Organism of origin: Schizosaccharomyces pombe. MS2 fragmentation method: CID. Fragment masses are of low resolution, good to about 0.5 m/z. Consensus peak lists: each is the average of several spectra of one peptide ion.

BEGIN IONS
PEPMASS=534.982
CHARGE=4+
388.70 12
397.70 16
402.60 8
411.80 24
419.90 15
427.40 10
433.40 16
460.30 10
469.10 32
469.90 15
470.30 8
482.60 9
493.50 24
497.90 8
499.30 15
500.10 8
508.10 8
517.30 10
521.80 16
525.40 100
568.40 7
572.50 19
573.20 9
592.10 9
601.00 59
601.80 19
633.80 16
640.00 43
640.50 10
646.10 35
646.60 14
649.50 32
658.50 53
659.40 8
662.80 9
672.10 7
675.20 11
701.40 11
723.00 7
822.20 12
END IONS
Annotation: y5 at 701.40, y6++ +H at 419.90, y9++ +SAF at 572.50, y10++ +G at 601.00, y11++ +D at 658.50, b6 at 675.20, b7 +F at 822.20, b7++ at 411.80, b8++ +D at 469.10, b9++ +G at 497.90, y12-H2O++ at 723.00
Best hit: DSDHYGFDGSAFHYSIYR, probability 90%
Modified residues: none
Formula: C97H125N25O31
Monoisotopic mass: 2135.8973 Da
Explained intensity: 33%
Protein's organism: Schizosaccharomyces pombe
Order not fixed by the main ion series: D1-G6, S10-F12, Y14-R18